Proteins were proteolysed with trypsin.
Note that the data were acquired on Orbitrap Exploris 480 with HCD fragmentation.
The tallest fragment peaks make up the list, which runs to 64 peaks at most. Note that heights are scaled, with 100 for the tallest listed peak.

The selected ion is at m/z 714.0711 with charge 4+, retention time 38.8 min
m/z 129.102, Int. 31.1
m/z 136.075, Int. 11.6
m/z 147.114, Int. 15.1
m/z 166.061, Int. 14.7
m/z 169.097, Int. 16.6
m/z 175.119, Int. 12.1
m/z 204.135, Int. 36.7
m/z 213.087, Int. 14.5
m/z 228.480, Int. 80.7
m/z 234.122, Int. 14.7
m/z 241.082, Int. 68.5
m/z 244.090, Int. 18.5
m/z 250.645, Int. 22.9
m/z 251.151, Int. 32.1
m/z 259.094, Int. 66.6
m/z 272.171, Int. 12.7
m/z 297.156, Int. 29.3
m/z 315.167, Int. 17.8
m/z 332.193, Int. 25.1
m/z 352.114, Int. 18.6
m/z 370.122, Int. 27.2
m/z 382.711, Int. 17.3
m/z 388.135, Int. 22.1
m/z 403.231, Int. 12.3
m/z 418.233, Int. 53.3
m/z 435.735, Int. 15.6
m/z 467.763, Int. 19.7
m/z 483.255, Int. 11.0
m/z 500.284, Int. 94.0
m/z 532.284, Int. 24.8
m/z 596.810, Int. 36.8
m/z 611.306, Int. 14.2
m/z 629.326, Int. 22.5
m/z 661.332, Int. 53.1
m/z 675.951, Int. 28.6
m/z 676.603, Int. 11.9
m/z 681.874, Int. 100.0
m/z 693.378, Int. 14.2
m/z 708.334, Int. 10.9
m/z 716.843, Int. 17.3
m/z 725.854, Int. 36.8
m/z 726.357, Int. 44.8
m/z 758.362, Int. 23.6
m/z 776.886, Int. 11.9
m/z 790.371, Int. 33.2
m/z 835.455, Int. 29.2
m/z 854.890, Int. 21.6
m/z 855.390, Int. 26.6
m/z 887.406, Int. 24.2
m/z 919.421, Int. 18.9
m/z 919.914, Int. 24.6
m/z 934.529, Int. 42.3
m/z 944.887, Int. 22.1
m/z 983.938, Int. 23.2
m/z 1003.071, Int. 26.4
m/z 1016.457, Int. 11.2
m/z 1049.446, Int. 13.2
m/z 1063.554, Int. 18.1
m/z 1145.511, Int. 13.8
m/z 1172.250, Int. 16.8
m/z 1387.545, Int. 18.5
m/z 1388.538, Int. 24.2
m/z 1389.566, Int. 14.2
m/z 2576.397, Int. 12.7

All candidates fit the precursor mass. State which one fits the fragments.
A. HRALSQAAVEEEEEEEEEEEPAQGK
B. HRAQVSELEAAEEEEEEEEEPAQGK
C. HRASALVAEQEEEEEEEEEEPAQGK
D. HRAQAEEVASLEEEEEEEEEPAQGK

Option A, HRALSQAAVEEEEEEEEEEEPAQGK. Matches among the b and y ions: 27 for A, 19 for B, 21 for C and 19 for D.

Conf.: 0.99
Annotated peaks:
y1	147.114
y2	204.135
y3	332.193
y4	403.231
y5	500.284
y5 2+	250.645
y6	629.326
y6 2+	315.167
y7	758.362
y8	887.406
y9	1016.457
y10	1145.511
b6	693.378
b7 2+	382.711
b8	835.455
b8 2+	418.233
b9	934.529
b9 2+	467.763
b10	1063.554
b10 2+	532.284
b11 2+	596.810
b12 2+	661.332
b13 2+	725.854
b14 2+	790.371
b15 2+	854.890
b16 2+	919.421
b17 2+	983.938
y1-H2O	129.102
y5-NH3	483.255
y6-H2O	611.306
b13-H2O 2+	716.843
int(PA)	169.097
int(EE-H2O)	241.082
int(EE)	259.094
int(PAQ)	297.156
int(EEE-H2O)	370.122
int(EEE)	388.135
b13 2+ isotope	726.357
b15 2+ isotope	855.390